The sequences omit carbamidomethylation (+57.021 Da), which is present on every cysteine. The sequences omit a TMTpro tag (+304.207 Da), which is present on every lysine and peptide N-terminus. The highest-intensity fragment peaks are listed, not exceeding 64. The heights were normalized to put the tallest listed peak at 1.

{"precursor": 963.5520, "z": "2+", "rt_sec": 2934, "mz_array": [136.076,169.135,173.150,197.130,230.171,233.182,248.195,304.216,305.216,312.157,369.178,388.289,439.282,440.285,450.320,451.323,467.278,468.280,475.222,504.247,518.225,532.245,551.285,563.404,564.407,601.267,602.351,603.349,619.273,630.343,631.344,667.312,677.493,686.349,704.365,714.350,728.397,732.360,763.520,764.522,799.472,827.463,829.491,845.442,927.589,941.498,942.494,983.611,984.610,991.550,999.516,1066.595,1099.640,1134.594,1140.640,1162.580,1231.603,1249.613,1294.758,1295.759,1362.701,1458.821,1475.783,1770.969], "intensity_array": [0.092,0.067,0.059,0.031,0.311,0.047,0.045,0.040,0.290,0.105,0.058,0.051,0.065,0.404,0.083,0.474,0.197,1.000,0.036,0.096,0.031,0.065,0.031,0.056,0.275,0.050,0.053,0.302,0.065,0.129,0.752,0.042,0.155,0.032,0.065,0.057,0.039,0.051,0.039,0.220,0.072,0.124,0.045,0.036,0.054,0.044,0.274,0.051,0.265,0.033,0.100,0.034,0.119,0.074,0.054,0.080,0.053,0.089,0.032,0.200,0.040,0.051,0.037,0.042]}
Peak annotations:
468.280  b1
631.344  b2
451.323  y1
440.285  a1
603.349  a2
305.216  cleaved tag
564.407  y2
942.494  b5
984.610  y6
764.522  y4
1295.759  y9
677.493  y3
827.463  b4
1099.640  y7
312.157  PVD internal
999.516  b6
136.076  imm Y
1249.613  b8
1162.580  b7
799.472  a4
169.135  PV-CO internal
532.245  PVDGY internal
619.273  PVDGYS internal
369.178  PVDG internal
927.589  y5
1231.603  b8-H2O
1458.821  y10
1362.701  b9
728.397  b3
1475.783  b10
475.222  YPVD internal
197.130  PV internal
Peptide: YYPVDGYSLLK
Confidence: confident, 99%
Formula: C80[13C]14H142N14[15N]4O24 | Error: +5.1 ppm | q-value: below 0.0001 | Order not shown by the fragments: none

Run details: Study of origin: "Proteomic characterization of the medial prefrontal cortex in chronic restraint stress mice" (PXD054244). The sample comes from Mus musculus. Proteolytic enzyme: trypsin. Spectra were acquired on Orbitrap Fusion Lumos.